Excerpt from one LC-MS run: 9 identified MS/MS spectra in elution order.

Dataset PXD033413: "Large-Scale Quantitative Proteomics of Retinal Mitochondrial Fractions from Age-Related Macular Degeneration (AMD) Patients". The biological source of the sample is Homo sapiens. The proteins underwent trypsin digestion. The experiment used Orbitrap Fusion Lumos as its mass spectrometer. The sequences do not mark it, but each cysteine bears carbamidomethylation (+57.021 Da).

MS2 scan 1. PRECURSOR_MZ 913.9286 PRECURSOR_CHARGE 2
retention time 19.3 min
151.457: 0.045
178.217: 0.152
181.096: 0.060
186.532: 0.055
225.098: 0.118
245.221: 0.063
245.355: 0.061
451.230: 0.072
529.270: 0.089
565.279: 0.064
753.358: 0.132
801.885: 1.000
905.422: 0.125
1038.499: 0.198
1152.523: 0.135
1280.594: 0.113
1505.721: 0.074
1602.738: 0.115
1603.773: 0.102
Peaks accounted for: 225.098 [b2], 451.230 [internal PPQQ], 529.270 [y5], 753.358 [y14++], 801.885 [y15++], 905.422 [parent-NH3++], 1038.499 [y10], 1152.523 [y11], 1280.594 [y12], 1505.721 [y14], 1602.738 [y15]
Best match: HSPPQQNPSSTHGPAER [0.90]
Matched intensity: 78%

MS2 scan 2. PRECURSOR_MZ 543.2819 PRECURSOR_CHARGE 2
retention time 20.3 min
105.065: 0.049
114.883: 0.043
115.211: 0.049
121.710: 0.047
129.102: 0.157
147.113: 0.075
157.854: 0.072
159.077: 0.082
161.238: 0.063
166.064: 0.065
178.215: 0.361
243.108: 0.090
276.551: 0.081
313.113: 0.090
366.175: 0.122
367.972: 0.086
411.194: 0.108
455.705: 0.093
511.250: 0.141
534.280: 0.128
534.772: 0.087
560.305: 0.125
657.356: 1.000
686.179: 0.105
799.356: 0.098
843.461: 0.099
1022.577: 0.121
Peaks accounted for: 129.102 [y1-H2O], 147.113 [y1], 243.108 [b2], 313.113 [b3-NH3], 411.194 [b4-H2O], 511.250 [internal PPSQT], 534.280 [parent-H2O++], 534.772 [parent-NH3++], 560.305 [y5], 657.356 [y6], 843.461 [y8]
Best match: QNSVPPSQTK [0.90]
Matched intensity: 58%

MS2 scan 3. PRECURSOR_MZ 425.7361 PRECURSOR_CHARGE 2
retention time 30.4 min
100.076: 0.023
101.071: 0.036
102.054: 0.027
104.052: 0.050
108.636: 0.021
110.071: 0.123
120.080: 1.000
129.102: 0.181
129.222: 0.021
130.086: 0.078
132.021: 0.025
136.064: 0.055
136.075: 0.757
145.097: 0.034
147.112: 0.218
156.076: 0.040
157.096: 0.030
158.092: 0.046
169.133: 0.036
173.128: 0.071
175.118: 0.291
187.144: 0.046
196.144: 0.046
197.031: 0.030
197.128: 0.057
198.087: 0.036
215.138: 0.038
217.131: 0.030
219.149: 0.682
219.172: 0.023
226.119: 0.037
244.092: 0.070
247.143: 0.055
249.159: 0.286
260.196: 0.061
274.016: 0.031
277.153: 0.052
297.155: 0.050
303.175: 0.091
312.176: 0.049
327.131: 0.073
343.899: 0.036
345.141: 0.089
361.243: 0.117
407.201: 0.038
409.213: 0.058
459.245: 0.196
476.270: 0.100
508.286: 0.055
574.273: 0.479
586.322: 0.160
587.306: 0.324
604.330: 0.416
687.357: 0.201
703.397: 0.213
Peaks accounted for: 101.071 [Imm-Q], 120.080 [Imm-F], 129.102 [y1-H2O], 130.086 [y1-NH3], 147.112 [y1], 187.144 [internal TL-CO], 197.128 [internal TL-H2O], 215.138 [internal TL], 219.149 [a2], 244.092 [internal QD], 247.143 [b2], 260.196 [y2], 327.131 [internal QDT-H2O], 345.141 [internal QDT], 361.243 [y3], 459.245 [y4-NH3], 476.270 [y4], 586.322 [y5-H2O], 587.306 [y5-NH3], 604.330 [y5], 703.397 [y6]
Best match: FVQDTLK [0.99]
Matched intensity: 56%

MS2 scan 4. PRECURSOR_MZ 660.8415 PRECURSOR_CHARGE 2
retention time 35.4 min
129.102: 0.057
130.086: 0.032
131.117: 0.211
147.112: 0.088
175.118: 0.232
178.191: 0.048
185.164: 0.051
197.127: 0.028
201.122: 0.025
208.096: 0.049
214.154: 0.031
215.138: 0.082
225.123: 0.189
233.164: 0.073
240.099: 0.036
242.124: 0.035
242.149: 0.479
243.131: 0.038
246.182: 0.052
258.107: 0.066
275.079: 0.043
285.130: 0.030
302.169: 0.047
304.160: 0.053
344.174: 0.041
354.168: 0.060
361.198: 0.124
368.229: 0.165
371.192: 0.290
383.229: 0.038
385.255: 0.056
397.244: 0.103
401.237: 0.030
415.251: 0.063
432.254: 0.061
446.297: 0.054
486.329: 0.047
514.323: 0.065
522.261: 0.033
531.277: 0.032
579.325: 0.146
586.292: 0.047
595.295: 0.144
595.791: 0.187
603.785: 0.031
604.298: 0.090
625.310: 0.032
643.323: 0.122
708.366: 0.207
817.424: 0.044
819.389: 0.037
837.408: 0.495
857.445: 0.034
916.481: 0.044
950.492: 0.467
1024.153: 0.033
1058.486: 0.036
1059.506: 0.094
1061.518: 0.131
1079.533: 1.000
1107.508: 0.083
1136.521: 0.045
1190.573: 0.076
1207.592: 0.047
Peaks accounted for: 175.118 [y1], 214.154 [a2], 215.138 [internal EI-CO], 225.123 [b2-NH3], 240.099 [internal QE-H2O], 242.149 [b2], 243.131 [internal EI], 258.107 [internal QE], 304.160 [y2], 354.168 [b3-NH3], 371.192 [b3], 432.254 [y3], 579.325 [y4], 595.295 [y9-H2O++], 595.791 [y9-NH3++], 604.298 [y9++], 708.366 [y5], 837.408 [y6], 950.492 [y7], 1061.518 [y8-H2O], 1079.533 [y8], 1190.573 [y9-NH3], 1207.592 [y9]
Best match: LQEIEEFKER [0.99]
Matched intensity: 66%

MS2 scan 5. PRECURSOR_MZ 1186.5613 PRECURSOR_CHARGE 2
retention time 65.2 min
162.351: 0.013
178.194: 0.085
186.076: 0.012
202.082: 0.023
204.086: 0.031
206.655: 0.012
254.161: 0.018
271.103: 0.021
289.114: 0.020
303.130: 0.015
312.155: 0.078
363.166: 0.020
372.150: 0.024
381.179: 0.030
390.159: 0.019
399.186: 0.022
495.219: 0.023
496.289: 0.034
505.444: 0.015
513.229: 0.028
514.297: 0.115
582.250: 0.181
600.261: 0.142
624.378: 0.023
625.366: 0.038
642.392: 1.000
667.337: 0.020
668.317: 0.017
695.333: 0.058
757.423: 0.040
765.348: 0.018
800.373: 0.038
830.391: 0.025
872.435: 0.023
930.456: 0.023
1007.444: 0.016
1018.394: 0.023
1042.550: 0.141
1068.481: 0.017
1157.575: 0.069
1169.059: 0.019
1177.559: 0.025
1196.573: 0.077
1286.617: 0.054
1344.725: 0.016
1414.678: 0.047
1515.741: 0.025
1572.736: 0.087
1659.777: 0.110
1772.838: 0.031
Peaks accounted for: 202.082 [internal SN], 254.161 [internal PR], 271.103 [internal SNS-H2O], 289.114 [internal SNS], 303.130 [internal TSN], 312.155 [b3], 381.179 [b4-H2O], 390.159 [internal TSNS], 399.186 [b4], 495.219 [b5-H2O], 496.289 [internal PRLE], 513.229 [b5], 582.250 [b6-H2O], 600.261 [b6], 624.378 [y5-H2O], 625.366 [y5-NH3], 642.392 [y5], 695.333 [b7-H2O], 757.423 [y6], 800.373 [b8], 830.391 [y15++], 872.435 [y7], 930.456 [y17++], 1042.550 [y9], 1068.481 [b11-H2O], 1157.575 [y10], 1177.559 [parent-H2O++], 1286.617 [y11], 1414.678 [y12], 1572.736 [y14], 1659.777 [y15]
Best match: (-17.03)-QVTSNSLSGTQEDGLDDPRLEK [0.99]
Matched intensity: 81%

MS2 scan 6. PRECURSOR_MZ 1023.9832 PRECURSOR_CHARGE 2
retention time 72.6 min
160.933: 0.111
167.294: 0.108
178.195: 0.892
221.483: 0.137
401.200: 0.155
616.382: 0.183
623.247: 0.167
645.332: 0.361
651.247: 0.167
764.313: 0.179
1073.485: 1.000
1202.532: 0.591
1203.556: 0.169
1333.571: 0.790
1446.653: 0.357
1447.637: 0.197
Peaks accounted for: 401.200 [internal SEAL], 645.332 [y6], 1073.485 [y10], 1202.532 [y11], 1333.571 [y12], 1446.653 [y13]
Best match: TVSEALLMEPTDDGNTTPR [0.90]
Matched intensity: 58%

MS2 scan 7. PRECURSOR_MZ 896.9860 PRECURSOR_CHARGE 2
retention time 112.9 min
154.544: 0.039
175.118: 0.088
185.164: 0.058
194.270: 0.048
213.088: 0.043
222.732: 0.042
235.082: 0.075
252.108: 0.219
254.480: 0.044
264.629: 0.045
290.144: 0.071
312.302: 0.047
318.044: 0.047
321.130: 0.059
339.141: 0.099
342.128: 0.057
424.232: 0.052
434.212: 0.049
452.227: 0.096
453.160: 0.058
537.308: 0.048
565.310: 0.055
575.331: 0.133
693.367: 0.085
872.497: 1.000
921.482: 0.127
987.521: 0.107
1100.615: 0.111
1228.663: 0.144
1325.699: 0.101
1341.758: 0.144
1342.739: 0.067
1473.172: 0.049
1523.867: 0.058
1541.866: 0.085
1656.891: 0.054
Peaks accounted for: 175.118 [y1], 213.088 [internal DP], 235.082 [b2-NH3], 252.108 [b2], 321.130 [b3-H2O], 339.141 [b3], 424.232 [a4], 434.212 [b4-H2O], 452.227 [b4], 565.310 [b5], 575.331 [y5], 693.367 [b6], 872.497 [y8], 921.482 [b8], 987.521 [y9], 1100.615 [y10], 1228.663 [y11], 1341.758 [y12], 1523.867 [y14-H2O], 1541.866 [y14]
Best match: HNSILQLDPSIPGVFR [0.99]
Matched intensity: 76%

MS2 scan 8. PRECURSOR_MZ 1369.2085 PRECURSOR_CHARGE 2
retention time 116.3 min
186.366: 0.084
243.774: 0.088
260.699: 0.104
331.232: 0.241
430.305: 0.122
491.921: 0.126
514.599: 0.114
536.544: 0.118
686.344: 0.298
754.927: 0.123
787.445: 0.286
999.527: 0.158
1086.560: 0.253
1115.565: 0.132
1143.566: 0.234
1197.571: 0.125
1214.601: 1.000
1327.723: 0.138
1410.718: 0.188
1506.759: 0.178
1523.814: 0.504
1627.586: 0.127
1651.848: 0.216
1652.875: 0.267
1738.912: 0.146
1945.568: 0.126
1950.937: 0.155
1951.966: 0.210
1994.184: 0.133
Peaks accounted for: 331.232 [y3], 430.305 [y4], 686.344 [b6], 787.445 [y7], 999.527 [y9], 1086.560 [y10], 1115.565 [a10], 1143.566 [b10], 1197.571 [b11-NH3], 1214.601 [b11], 1327.723 [y12], 1410.718 [b13], 1506.759 [b14-NH3], 1523.814 [b14], 1651.848 [b15], 1738.912 [b16]
Best match: SVDRLDETNLAPVLQSPDGNWVALK [0.90]
Matched intensity: 70%

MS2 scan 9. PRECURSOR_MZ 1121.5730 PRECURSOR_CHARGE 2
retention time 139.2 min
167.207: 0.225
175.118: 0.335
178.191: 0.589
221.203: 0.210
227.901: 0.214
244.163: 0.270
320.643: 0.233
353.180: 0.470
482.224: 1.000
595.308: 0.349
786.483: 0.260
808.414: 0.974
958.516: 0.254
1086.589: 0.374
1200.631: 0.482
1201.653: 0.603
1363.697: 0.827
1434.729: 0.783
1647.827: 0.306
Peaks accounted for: 175.118 [y1], 353.180 [b3], 482.224 [b4], 595.308 [b5], 786.483 [y8], 808.414 [b7], 958.516 [y10], 1086.589 [y12], 1200.631 [y13], 1363.697 [y14], 1434.729 [y15], 1647.827 [y17]
Best match: (-17.03)-QLQELNVAYNGAGDTAALALAR [0.90]
Matched intensity: 73%